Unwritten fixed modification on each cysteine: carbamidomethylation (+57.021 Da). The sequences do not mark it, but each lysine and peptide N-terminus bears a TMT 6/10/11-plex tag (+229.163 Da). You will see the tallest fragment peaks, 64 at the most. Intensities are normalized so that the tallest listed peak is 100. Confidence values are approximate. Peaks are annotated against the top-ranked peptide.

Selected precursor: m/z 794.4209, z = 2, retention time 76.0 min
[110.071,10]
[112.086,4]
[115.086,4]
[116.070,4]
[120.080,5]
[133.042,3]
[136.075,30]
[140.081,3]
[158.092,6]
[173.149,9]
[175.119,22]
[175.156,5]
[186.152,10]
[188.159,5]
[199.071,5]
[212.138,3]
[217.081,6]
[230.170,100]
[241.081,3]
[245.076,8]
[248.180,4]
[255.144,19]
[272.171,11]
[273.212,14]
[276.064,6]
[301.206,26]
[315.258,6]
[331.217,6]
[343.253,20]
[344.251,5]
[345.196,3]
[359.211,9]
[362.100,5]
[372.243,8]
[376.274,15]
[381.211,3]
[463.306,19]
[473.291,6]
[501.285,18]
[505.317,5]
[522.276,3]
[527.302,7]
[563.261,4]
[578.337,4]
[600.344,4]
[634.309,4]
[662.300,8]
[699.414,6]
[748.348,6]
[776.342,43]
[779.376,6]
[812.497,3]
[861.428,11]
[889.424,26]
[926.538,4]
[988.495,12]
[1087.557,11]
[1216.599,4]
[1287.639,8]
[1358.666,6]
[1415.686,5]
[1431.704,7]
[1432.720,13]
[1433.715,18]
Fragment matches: {"y1": 175.119, "y2": 272.171, "y5": 600.344, "y6": 699.414, "y7": 812.497, "y10": 1216.599, "y11": 1287.639, "b1": 301.206, "b2": 372.243, "b3": 501.285, "b5": 776.342, "b6": 889.424, "b7": 988.495, "b8": 1087.557, "y1-NH3": 158.092, "y2-NH3": 255.144, "a1": 273.212, "a2": 344.251, "a3": 473.291, "a5": 748.348, "a6": 861.428, "immonium R-NH3": 112.086, "immonium C(cam)": 133.042, "cleaved tag": 230.170}
Putative peptide: AAECN[+0.9840]IVVTQPR
Estimated confidence: toss-up, 40%

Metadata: Sample origin: Homo sapiens. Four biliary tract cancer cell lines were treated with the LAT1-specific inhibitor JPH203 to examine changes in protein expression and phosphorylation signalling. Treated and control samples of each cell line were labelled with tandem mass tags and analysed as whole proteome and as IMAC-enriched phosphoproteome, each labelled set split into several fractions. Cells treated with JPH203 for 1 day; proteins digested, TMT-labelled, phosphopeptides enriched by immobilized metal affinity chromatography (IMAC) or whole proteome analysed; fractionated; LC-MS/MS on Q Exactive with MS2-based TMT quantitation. Conditions of this sample: strain: HuCCT1; material: biliary tract cancer cells; extract: whole proteome. The sample was digested using trypsin. Acquisition was done on Q Exactive.